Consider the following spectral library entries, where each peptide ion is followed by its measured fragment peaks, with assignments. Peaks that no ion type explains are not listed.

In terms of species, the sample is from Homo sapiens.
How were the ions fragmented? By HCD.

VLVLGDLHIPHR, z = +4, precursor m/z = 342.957
110.071:372 [H immonium] 158.092:31 [y1-NH3]
175.118:381 [y1] 185.164:920 [a2]
213.159:267 [b2] 223.155:162 [int(LH-CO)]
235.118:77 [int(PH)] 251.149:220 [int(LH)]
286.139:148 [int(LGD)] 295.149:36 [y2-NH3]
312.177:63 [y2] 330.190:141 [y5++]
364.233:56 [int(LHI)] 366.175:40 [int(DLH)]
386.731:85 [y6++] 392.202:73 [y3-NH3]
409.229:999 [y3] 423.197:171 [int(GDLH)]
472.755:121 [y8++] 522.313:335 [y4]
529.297:108 [y9++] 659.372:206 [y5]
772.456:37 [y6] 944.505:45 [y8]
ID confidence: firm, 99%